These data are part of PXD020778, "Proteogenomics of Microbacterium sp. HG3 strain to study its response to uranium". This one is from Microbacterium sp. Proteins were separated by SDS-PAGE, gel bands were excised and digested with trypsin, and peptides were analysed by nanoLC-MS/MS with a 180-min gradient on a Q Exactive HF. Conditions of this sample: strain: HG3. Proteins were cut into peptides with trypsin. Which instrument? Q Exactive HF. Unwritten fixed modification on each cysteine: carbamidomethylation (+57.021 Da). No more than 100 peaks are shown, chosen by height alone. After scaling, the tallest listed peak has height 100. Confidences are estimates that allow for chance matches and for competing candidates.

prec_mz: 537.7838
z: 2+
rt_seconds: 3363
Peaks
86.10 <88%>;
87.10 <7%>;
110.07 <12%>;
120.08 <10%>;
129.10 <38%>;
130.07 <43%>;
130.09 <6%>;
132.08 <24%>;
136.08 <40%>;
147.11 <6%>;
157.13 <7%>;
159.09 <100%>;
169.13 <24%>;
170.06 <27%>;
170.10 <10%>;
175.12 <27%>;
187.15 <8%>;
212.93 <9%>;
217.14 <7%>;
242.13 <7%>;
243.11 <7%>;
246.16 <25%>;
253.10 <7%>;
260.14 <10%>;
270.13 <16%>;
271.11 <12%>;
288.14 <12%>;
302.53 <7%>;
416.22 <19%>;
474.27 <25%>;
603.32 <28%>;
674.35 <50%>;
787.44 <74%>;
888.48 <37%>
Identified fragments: imm(W) = 159.09, imm(L/I) = 86.10, y(7) = 787.44, y(6) = 674.35, y(8) = 888.48, y(5) = 603.32, y(1) = 175.12, y(2) = 246.16, y(4) = 474.27, b(2)-H2O = 270.13, b(2) = 288.14, a(2) = 260.14, imm(L/I) iso1 = 87.10
Rank 1: WTLAEEVAR (99%)
Modified residues: none
Monoisotopic mass: 1073.5506 Da
Error: +2.3 ppm
Explained intensity: 60%
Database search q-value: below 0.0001